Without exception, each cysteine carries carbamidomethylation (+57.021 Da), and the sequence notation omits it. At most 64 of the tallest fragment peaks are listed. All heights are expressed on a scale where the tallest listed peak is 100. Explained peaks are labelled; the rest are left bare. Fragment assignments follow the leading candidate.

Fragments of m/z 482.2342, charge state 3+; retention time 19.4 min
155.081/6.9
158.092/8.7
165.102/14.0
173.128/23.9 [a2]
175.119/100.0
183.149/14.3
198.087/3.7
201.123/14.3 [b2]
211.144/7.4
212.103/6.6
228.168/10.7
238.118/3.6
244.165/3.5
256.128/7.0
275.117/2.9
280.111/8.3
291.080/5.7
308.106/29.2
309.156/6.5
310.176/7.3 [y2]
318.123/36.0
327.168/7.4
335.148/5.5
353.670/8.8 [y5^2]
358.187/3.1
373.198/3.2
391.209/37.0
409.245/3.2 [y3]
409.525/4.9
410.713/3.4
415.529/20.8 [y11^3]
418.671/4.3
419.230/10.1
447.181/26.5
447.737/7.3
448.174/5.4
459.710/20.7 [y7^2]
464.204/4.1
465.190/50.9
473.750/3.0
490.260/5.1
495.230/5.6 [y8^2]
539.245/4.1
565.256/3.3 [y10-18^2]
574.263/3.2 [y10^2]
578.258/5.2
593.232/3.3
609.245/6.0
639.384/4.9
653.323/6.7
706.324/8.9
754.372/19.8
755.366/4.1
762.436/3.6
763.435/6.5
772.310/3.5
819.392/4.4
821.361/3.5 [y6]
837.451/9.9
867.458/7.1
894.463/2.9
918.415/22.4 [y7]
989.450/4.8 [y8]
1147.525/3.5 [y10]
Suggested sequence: LSPGTAPDCHVYK (prob. 0.99)
Modified residues: only the fixed ones
Precursor mass error: -0.6 ppm
Cleavages seen: 8 of 12
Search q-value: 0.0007
Protein: Kazal-like domain-containing protein (LOC102149479, A0A9L0S0X5)
Precursor neutral mass: 1443.681 Da
Cleavage: one end was not made by the enzyme

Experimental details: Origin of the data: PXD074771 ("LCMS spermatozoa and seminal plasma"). Species sampled: Equus caballus. Paired proteomic comparison of seminal plasma and spermatozoa fractions obtained from the same ejaculates of adult stallions. The aim is to compare abundance-based functional specialization between the two semen compartments. The proteins were cleaved with trypsin. Setup: Q Exactive HF, HCD.